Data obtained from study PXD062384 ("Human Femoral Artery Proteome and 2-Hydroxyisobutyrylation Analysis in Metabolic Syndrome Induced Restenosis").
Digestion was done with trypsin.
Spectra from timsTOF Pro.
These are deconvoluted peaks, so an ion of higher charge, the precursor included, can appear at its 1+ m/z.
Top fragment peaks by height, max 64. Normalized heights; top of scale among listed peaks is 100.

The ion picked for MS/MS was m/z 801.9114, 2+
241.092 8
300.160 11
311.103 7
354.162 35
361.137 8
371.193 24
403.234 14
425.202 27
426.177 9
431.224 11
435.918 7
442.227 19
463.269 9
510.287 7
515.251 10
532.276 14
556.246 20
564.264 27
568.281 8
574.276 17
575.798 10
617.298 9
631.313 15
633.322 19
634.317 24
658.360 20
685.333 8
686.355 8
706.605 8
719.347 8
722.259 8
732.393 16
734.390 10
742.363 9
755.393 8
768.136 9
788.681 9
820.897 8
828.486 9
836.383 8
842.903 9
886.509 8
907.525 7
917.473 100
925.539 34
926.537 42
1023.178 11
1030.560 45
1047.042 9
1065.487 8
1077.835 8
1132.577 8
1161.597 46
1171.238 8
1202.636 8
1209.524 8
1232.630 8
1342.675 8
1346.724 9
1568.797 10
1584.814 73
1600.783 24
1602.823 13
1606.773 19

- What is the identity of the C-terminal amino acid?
  Arginine (R).

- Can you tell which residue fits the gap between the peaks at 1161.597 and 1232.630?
  They sit 71.033 apart, and that matches alanine (A) (residue mass 71.037).

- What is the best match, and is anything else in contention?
  QELAMLNAVTEDLR [99%]

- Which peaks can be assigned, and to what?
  {"403.234": "y(3)", "532.276": "y(4)", "633.322": "y(5)", "732.393": "y(6)", "917.473": "y(8)", "1030.560": "y(9)", "1161.597": "y(10)", "1232.630": "y(11)", "371.193": "b(3)", "442.227": "b(4)", "686.355": "b(6)", "515.251": "y(4)-NH3", "354.162": "b(3)-NH3", "425.202": "b(4)-NH3", "556.246": "b(5)-NH3", "658.360": "a(6)", "1602.823": "prec"}

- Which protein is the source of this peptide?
  Scavenger receptor class A member 5 (SCARA5, Q6ZMJ2), residues 275 to 288.

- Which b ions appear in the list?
  b3, b4 and b6.